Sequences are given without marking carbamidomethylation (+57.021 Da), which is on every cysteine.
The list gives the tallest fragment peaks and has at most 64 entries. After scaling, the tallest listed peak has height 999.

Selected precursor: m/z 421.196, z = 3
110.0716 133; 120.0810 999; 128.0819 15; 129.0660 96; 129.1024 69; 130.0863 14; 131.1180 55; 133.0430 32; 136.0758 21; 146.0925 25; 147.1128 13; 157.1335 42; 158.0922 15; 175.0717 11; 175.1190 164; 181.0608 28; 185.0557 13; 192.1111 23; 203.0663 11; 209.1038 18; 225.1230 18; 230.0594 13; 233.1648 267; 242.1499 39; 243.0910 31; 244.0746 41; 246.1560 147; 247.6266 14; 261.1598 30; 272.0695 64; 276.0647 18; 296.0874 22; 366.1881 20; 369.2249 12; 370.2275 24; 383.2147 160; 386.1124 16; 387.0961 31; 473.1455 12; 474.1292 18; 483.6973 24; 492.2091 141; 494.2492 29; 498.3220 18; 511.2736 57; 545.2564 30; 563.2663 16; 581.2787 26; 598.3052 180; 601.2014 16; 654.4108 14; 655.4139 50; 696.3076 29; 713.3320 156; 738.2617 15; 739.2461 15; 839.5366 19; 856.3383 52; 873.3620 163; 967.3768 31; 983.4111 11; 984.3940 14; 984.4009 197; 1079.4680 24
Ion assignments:
y1 175.1190
y2 246.1560
y3 383.2147
y3^2 192.1111
y4 511.2736
y5 598.3052
y6 713.3320
y7 873.3620
b2 261.1598
y1-17 158.0922
y3-17 366.1881
y4-17 494.2492
y4-17^2 247.6266
y5-17 581.2787
y6-17 696.3076
y7-17 856.3383
y8-18 983.4111
y8-17 984.3940
y8-18^2 492.2091
a2 233.1648
internal DS-28 175.0717
internal DS-18 185.0557
internal DS 203.0663
internal HA 209.1038
internal LQ 242.1499
internal CD 276.0647
Imm-H 110.0716
Imm-F 120.0810
Imm-C(cam) 133.0430
Best hit: FLQCDSQHAR
Probability: 99%
Alternatives: none
Chemical formula: C52H80N18O17S | Theoretical neutral mass: 1260.5670 Da | Backbone bonds with an ion: 8 of 9 | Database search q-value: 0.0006 | Neutral mass: 1260.566 Da | Order not fixed by the main ion series: F1-L2

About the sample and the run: Organisms in this study: Spodoptera frugiperda and Trichoplusia ni. Protease for the digest: trypsin. Peaks come from MaxQuant's processed lists, in which most multiply charged fragments are given as 1+.